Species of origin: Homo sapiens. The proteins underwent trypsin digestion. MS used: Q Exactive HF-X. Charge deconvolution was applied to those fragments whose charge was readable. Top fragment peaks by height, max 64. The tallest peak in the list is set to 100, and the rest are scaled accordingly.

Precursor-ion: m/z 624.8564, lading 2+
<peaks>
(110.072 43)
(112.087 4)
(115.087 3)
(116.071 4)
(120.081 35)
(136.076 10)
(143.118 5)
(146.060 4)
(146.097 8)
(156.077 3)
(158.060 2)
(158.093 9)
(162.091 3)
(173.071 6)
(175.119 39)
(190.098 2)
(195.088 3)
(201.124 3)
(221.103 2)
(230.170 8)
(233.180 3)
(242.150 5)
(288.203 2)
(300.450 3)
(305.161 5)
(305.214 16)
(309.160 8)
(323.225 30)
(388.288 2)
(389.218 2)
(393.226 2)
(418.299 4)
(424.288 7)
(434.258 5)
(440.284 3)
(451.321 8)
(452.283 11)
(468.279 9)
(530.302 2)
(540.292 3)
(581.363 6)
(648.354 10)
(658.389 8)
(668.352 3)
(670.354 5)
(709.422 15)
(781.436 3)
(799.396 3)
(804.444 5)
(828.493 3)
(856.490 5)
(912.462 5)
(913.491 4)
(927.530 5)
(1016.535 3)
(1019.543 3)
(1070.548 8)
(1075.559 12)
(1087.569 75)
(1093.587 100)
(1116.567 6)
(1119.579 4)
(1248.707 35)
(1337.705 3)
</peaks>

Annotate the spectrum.
175.119 = y1 +R; 393.226 = y3 +AF; 540.292 = y4 +F; 668.352 = y5 +Q; 781.436 = y6 +L; 468.279 = b1 +(tmtpro)-Y; 581.363 = b2 +L; 709.422 = b3 +Q; 856.490 = b4 +F; 927.530 = b5 +A; 158.093 = y1-NH3; 305.161 = y2-NH3; 440.284 = a1; 828.493 = a4; 1248.707 = parent; 389.218 = int(LQF); 112.087 = Imm-R-NH3; 120.081 = Imm-F; 136.076 = Imm-Y; 305.214 = whole tag

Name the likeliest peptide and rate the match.
(tmtpro)-YLQFAFR, confident, 98%

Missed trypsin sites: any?
None were missed.

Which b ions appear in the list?
b1, b2, b3, b4 and b5.